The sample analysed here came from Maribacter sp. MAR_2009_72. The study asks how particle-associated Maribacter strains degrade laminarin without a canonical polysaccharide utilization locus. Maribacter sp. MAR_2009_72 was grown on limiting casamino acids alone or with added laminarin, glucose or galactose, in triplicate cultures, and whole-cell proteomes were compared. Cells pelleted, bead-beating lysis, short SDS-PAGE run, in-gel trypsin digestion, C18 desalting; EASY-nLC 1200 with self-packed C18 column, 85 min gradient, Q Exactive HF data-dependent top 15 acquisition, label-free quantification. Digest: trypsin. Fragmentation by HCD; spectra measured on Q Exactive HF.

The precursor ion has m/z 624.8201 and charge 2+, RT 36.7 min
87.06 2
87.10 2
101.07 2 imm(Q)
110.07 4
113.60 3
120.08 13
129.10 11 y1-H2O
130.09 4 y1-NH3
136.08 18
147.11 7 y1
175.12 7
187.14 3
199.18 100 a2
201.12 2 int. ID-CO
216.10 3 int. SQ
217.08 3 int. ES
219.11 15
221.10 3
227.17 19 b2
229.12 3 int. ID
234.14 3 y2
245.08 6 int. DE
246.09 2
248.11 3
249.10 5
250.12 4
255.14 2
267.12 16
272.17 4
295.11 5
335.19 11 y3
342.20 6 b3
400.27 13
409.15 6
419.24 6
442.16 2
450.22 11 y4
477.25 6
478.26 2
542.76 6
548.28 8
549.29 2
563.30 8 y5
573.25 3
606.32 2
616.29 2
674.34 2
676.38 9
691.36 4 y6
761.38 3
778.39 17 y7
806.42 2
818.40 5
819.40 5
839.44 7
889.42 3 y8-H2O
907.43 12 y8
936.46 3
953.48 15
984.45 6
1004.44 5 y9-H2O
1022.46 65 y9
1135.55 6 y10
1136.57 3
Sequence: LIDESQLDTSK
How sure: 70%
Alternative assignments: IIDESQLDTSK (30%)
Observed mass: 1247.626 Da